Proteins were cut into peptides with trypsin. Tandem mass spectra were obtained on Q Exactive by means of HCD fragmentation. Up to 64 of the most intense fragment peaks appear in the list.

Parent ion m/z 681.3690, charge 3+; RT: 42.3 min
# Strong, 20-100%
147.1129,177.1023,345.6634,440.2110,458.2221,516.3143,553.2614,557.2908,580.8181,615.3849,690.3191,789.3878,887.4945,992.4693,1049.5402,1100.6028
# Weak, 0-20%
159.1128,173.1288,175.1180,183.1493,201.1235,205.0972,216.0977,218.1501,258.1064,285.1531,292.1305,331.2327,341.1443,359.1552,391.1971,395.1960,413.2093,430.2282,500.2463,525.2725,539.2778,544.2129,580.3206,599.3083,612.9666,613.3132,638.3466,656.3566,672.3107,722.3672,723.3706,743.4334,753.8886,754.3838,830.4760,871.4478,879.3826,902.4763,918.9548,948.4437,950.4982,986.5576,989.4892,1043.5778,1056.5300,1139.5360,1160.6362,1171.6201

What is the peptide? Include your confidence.
AGETVVVSGAAGGVGSQVGQIAK
Match confidence: 0.99

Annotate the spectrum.
147.1129 [y1], 201.1235 [y2-17], 216.0977 [int SQ], 218.1501 [y2], 258.1064 [b3], 285.1531 [int QVG], 331.2327 [y3], 341.1443 [b4-18], 359.1552 [b4], 413.2093 [int QVGQ], 430.2282 [a5], 440.2110 [b5-18], 458.2221 [b5], 516.3143 [y5], 539.2778 [b6-18], 557.2908 [b6], 615.3849 [y6], 638.3466 [b7-18], 656.3566 [b7], 743.4334 [y7], 830.4760 [y8], 871.4478 [b10], 887.4945 [y9], 986.5576 [y10], 1043.5778 [y11], 1056.5300 [b13], 1100.6028 [y12], 1171.6201 [y13]

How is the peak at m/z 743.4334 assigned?
m/z 743.4334 corresponds to y7, i.e. the last 7 residues (QVGQIAK), charge 1+.

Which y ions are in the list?
y1, y2, y3, y5, y6, y7, y8, y9, y10, y11, y12 and y13.